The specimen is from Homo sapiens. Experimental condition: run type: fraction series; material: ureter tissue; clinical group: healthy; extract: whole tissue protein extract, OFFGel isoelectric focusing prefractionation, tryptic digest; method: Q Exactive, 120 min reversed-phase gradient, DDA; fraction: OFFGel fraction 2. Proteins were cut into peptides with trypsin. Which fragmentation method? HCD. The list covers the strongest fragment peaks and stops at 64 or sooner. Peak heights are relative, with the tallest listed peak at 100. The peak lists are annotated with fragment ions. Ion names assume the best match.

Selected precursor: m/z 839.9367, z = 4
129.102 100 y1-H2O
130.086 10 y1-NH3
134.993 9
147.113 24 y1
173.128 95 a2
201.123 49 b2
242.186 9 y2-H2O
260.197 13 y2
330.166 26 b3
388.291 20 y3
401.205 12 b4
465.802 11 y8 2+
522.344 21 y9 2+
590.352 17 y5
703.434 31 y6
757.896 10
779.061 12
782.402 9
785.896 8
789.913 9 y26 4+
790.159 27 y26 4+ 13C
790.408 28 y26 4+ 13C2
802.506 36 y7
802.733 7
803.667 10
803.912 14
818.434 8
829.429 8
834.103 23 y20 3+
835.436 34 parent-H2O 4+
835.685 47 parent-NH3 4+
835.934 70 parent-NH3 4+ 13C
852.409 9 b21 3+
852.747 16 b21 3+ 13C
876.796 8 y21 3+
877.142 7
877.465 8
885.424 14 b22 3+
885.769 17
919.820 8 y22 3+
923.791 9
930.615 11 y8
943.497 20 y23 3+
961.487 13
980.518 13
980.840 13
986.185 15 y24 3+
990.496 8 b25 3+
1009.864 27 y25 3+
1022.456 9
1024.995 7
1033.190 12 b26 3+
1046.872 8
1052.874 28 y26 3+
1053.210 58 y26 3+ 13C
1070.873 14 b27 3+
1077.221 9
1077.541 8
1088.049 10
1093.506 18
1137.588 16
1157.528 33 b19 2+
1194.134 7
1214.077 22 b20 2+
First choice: SLEAQAEKYSQKEDRYEEEIKVLSDKLK, 99%
Mods: none
Monoisotopic mass: 3355.7147 Da
Precursor error: +0.9 ppm
Bonds covered: 15 of 27
Protein's organism: Homo sapiens
Observed mass: 3355.718 Da
Order not fixed by the main ion series: S1-L2, Y9-E19, S24-D25